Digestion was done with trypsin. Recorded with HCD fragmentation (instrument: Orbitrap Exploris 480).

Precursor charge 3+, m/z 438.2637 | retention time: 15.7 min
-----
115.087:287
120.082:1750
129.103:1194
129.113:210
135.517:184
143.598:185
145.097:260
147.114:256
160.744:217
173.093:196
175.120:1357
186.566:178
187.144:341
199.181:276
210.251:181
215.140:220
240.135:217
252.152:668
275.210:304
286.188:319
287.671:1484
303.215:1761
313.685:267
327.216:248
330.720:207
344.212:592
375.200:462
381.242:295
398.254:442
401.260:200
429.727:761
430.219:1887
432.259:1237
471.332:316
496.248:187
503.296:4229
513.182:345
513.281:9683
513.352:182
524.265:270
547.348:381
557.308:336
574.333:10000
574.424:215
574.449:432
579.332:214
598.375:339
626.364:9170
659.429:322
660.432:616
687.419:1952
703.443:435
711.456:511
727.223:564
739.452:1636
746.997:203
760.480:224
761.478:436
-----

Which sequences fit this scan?
RAVADLLAAEKR
How sure: 0.99
Competing matches: n/a

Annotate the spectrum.
129.113 [a1] | 143.598 [y2-17^2+] | 175.120 [y1] | 252.152 [y4^2+] | 286.188 [y2-17] | 287.671 [y5^2+] | 303.215 [y2] | 313.685 [b6^2+] | 327.216 [b3] | 344.212 [y6^2+] | 398.254 [b4] | 432.259 [y3] | 503.296 [y4] | 513.281 [b5] | 557.308 [y5-17] | 574.333 [y5] | 626.364 [b6] | 687.419 [y6] | 711.456 [a7] | 739.452 [b7]